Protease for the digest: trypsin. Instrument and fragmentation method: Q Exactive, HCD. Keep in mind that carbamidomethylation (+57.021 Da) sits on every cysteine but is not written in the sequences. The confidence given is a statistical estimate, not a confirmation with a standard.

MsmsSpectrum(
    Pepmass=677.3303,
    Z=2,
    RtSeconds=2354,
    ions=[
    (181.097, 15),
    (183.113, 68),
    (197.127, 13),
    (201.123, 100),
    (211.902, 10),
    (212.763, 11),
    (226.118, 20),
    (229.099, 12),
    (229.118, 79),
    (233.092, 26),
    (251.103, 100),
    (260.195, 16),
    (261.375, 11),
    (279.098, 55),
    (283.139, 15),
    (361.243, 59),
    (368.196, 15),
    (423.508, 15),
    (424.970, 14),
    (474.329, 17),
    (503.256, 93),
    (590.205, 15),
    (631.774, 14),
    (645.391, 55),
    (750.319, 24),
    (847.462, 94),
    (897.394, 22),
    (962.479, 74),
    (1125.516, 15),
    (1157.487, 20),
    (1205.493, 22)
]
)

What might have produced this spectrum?
LDYDSDGNITIK, probability 0.99

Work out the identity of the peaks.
{"201.123": "a2", "229.118": "b2", "251.103": "int. DY-CO", "260.195": "y2", "279.098": "int. DY", "361.243": "y3", "474.329": "y4", "645.391": "y6", "847.462": "y8", "962.479": "y9"}

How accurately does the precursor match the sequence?
The deviation from the calculated m/z of 677.3303 is +0.1 ppm.

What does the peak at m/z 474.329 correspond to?
The peak at m/z 474.329 is assigned to y4, which represents the last 4 residues (ITIK), charge 1+.